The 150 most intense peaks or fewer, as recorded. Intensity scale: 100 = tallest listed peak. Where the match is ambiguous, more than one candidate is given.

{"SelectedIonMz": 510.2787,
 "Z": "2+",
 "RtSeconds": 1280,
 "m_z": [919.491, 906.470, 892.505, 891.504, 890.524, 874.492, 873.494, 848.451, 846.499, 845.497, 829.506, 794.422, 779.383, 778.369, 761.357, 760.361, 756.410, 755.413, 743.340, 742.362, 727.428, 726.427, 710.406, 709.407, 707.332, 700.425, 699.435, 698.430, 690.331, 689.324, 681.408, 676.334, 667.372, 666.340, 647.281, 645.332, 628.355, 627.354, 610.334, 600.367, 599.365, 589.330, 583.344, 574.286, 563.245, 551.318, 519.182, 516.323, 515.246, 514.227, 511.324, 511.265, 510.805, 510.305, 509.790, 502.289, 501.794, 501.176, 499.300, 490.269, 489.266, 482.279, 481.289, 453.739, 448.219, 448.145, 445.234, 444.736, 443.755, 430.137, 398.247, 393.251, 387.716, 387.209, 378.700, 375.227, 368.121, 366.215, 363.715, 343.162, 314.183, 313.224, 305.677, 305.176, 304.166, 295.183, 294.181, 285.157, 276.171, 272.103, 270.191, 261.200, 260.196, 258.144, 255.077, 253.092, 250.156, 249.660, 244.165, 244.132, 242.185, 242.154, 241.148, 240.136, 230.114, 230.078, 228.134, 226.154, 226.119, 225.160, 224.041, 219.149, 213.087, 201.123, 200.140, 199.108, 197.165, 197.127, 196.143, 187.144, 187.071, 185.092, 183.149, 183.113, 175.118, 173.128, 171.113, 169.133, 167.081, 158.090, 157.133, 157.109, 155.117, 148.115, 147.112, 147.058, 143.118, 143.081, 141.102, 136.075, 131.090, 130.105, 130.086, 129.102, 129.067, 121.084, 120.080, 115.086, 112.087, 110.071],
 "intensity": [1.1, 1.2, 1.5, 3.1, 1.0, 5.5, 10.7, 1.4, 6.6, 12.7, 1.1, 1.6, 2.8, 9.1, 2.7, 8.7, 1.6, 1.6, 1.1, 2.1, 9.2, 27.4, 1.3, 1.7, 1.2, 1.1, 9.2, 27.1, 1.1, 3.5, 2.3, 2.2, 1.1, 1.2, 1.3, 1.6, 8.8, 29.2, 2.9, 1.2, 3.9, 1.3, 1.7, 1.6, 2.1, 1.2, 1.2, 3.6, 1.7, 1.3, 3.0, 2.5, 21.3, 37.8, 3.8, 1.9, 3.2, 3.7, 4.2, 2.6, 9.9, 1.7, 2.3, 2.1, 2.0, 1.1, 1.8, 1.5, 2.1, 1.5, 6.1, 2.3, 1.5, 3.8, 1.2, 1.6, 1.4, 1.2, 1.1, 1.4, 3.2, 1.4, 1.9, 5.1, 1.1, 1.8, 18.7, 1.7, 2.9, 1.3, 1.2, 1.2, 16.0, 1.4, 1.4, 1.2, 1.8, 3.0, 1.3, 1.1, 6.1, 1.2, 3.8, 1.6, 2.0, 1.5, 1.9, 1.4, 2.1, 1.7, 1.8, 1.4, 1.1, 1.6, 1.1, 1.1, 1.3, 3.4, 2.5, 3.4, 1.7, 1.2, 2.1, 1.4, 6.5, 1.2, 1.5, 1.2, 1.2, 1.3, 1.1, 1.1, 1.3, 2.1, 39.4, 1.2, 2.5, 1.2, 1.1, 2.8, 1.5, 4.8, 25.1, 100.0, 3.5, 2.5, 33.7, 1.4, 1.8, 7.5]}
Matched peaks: 147.11 -> y1+ +K, 260.20 -> y2+ +I, 375.23 -> y3+ +D, 489.27 -> y4+ +N, 707.33 -> y5+ +W(+31.99), 778.37 -> y6+ +A, 906.47 -> y7+ +K, 453.74 -> y7++, 242.19 -> b2+ +LK, 313.22 -> b3+ +A, 645.33 -> b5+ +W(+31.99)N, 760.36 -> b6+ +D, 129.10 -> y1-H2O+, 130.09 -> y1-NH3+, 689.32 -> y5-H2O+, 444.74 -> y7-H2O++, 225.16 -> b2-NH3+, 743.34 -> b6-NH3+, 343.16 -> int. NDI, 448.15 -> int. W(+31.99)ND, 519.18 -> int. AW(+31.99)ND, 130.11 -> y1-H2O+ M+1, 131.09 -> y1-NH3+ M+1, 148.12 -> y1+ M+1, 261.20 -> y2+ M+1, 490.27 -> y4+ M+1, 690.33 -> y5-H2O+ M+1
Candidates, best first:
1. LKAW(+31.99)NDIK, probability 0.90
Elemental formula: C46H74N12O14
Error: -1.9 ppm
Cleavages seen: 7 of 7
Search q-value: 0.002
Source protein: Large ribosomal subunit protein uL4 (RPL4, P36578)
Taxon: Homo sapiens

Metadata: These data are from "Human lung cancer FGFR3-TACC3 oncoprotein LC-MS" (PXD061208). Organism: Homo sapiens. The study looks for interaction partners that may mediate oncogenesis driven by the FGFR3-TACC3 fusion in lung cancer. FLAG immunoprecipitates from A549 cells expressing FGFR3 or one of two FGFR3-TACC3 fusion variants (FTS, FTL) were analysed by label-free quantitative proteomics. Experimental condition: strain: A549; material: cell lysate immunoprecipitate; genotype: FGFR3 overexpression; extract: anti-FLAG immunoprecipitation. Protease used: trypsin. The fragmentation method was HCD, and the measurements were made on Orbitrap Exploris 480.